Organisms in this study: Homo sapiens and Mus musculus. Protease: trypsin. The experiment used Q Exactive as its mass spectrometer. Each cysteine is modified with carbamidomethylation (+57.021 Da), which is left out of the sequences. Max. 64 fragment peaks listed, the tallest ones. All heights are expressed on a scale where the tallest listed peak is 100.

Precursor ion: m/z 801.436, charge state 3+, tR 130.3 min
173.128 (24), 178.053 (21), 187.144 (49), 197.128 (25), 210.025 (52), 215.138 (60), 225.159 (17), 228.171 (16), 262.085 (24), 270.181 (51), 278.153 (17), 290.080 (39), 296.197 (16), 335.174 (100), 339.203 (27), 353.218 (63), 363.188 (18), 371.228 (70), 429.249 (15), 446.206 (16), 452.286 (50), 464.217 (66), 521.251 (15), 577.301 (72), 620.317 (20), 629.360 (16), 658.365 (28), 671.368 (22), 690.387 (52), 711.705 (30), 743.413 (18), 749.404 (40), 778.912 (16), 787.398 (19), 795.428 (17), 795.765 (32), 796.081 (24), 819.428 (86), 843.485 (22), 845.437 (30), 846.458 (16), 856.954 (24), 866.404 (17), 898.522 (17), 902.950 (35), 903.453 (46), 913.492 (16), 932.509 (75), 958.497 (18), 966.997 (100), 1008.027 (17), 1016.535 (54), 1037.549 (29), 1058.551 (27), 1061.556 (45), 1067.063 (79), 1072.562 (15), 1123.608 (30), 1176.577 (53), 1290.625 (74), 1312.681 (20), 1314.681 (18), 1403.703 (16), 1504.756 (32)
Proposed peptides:
* GVITVKDGKTLNDELEIIEGMK - 99%
Modified residues: none | Monoisotopic mass: 2401.2774 Da | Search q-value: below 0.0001 | Observed mass: 2401.286 Da | Order taken from the database: G1-V2, G8-K9, M21-K22
What each peak is:
173.128 24 unknown
178.053 21 unknown
187.144 49 internal IT-CO
197.128 25 internal IT-H2O
210.025 52 unknown
215.138 60 internal IT
225.159 17 unknown
228.171 16 internal VK
262.085 24 unknown
270.181 51 b3
278.153 17 y2
290.080 39 unknown
296.197 16 unknown
335.174 100 y3
339.203 27 unknown
353.218 63 b4-H2O
363.188 18 unknown
371.228 70 b4
429.249 15 internal KDGK
446.206 16 y4-H2O
452.286 50 b5-H2O
464.217 66 y4
521.251 15 unknown
577.301 72 y5
620.317 20 unknown
629.360 16 unknown
658.365 28 unknown
671.368 22 b13++
690.387 52 y6
711.705 30 y19+++
743.413 18 unknown
749.404 40 y20+++
778.912 16 unknown
787.398 19 unknown
795.428 17 parent-H2O+++
795.765 32 parent-NH3+++
796.081 24 unknown
819.428 86 y7
843.485 22 unknown
845.437 30 y15++
846.458 16 unknown
856.954 24 b16++
866.404 17 unknown
898.522 17 b9
902.950 35 y16++
903.453 46 y16++ M+1
913.492 16 b17++
932.509 75 y8
958.497 18 y17-NH3++
966.997 100 y17++
1008.027 17 y18-NH3++
1016.535 54 y18++
1037.549 29 unknown
1058.551 27 y19-NH3++
1061.556 45 y9
1067.063 79 y19++
1072.562 15 unknown
1123.608 30 y20++
1176.577 53 y10
1290.625 74 y11
1312.681 20 unknown
1314.681 18 unknown
1403.703 16 y12
1504.756 32 y13